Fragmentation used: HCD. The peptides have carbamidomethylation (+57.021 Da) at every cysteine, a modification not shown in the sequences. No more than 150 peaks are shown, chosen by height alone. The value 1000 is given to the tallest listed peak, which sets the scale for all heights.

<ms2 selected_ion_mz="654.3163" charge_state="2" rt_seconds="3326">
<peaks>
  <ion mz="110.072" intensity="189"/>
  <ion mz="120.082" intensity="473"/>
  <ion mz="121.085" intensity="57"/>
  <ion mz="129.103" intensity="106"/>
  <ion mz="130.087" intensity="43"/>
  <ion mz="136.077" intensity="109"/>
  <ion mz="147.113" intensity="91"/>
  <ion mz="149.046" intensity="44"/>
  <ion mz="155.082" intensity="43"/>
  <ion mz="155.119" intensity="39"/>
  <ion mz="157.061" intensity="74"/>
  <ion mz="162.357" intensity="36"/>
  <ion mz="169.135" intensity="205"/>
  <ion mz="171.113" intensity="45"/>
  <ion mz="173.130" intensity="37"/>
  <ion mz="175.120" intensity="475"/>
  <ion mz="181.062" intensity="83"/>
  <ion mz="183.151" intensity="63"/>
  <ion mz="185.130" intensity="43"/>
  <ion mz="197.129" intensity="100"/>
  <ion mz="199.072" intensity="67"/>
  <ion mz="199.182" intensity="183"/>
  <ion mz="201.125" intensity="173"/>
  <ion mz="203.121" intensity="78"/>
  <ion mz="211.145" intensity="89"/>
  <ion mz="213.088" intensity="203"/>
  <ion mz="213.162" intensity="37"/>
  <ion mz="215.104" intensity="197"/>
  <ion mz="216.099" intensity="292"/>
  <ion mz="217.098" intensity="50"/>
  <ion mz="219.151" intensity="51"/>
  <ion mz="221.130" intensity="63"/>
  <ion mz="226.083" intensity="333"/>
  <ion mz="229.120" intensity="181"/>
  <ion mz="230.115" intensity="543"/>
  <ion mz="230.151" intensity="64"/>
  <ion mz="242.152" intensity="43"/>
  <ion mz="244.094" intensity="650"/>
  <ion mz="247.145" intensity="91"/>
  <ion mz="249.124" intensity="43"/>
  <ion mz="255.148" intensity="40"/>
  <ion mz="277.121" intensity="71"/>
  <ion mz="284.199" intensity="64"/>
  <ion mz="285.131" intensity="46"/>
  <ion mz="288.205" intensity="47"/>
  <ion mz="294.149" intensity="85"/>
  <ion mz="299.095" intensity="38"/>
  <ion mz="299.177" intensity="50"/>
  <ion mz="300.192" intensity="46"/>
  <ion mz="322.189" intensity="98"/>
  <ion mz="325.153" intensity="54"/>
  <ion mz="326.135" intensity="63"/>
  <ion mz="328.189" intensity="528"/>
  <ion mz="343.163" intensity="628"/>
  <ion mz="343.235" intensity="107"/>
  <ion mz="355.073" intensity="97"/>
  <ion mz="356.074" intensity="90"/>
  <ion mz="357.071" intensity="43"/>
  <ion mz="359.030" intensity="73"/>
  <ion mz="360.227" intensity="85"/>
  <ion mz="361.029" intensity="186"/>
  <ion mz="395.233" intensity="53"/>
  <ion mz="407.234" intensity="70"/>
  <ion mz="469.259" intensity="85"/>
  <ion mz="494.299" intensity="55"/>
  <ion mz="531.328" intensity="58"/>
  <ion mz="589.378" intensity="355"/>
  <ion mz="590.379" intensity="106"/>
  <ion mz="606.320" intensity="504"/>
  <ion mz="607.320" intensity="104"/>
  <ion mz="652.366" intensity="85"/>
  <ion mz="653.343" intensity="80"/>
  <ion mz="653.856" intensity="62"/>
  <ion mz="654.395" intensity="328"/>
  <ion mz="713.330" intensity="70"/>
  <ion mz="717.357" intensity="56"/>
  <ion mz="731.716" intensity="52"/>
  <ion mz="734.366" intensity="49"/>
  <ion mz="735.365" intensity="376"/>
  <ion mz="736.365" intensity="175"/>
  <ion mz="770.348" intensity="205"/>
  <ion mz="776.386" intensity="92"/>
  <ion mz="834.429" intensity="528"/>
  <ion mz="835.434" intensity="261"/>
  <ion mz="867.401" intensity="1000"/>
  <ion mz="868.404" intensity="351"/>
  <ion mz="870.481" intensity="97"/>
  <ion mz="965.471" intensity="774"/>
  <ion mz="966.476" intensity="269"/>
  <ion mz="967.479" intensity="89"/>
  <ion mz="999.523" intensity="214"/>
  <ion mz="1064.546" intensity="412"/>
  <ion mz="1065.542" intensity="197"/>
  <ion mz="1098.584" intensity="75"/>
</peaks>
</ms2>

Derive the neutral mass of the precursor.
In daltons, 1306.618, from (m/z − 1.00728) × 2.

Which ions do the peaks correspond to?
175.120 y1 +R | 322.189 y2 +F | 469.259 y3 +F | 606.320 y4 +H | 735.365 y5 +E | 834.429 y6 +V | 965.471 y7 +M | 1064.546 y8 +V | 244.094 b2 +NE | 343.163 b3 +V | 717.357 y5-H2O | 226.083 b2-H2O | 325.153 b3-H2O | 326.135 b3-NH3 | 216.099 a2 | 201.125 EV-CO internal | 229.120 EV internal | 110.072 immonium H | 120.082 immonium F | 121.085 immonium F 13C | 607.320 y4 13C | 736.365 y5 13C | 835.434 y6 13C | 966.476 y7 13C | 967.479 y7 13C2 | 1065.542 y8 13C

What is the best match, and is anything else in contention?
* NEVMVEHFFR [confident, 99%]

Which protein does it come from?
E3 ubiquitin-protein transferase RMND5A (RMND5A, Q9H871), residues 119 to 128.